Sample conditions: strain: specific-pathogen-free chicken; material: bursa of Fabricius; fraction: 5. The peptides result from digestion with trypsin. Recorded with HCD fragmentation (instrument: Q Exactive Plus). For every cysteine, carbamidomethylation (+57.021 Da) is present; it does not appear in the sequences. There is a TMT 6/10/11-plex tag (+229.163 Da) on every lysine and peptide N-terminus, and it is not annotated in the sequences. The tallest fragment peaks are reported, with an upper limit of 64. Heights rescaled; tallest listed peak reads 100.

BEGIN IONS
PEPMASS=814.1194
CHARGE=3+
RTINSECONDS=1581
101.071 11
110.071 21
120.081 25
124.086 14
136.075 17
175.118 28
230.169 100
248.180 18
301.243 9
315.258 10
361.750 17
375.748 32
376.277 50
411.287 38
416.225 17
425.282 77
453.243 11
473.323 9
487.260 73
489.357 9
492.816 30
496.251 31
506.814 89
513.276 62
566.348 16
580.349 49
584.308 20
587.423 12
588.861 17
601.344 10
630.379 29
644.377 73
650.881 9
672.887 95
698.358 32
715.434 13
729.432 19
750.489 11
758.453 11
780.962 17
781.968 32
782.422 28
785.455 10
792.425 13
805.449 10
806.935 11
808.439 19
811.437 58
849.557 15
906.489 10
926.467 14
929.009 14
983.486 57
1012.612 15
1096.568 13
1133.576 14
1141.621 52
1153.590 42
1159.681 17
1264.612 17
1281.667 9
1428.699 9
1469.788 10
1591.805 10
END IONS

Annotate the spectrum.
y1 +R 175.118
y4 +PGS 416.225
y5 +P 513.276
y6 +A 584.308
y7 +N 698.358
y8 +I 811.437
y9 +D 926.467
y10 +G 983.486
y11 +I 1096.568
y12 +G 1153.590
y13 +Q 1281.667
y14 +F 1428.699
b1 +K 587.423
b2 +Y 750.489
b2^2 375.748
b3 +V 849.557
b3^2 425.282
b4 +Y 1012.612
b4^2 506.814
b5 +F 1159.681
b5^2 580.349
b6^2 +Q 644.377
b7^2 +G 672.887
b8^2 +I 729.432
b12^2 929.009
y5-17 496.251
y13-17 1264.612
b10-17^2 806.935
precursor-17^3 808.439
imm(Q) 101.071
imm(F) 120.081
imm(Y) 136.075
tag ion 230.169

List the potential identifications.
KYVYFQGIGDINAPPGSR (secure, 99%)

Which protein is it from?
RNA polymerase II subunit A C-terminal domain phosphatase (CTDP1, A0A8V0Y1D0), residues 320 to 337.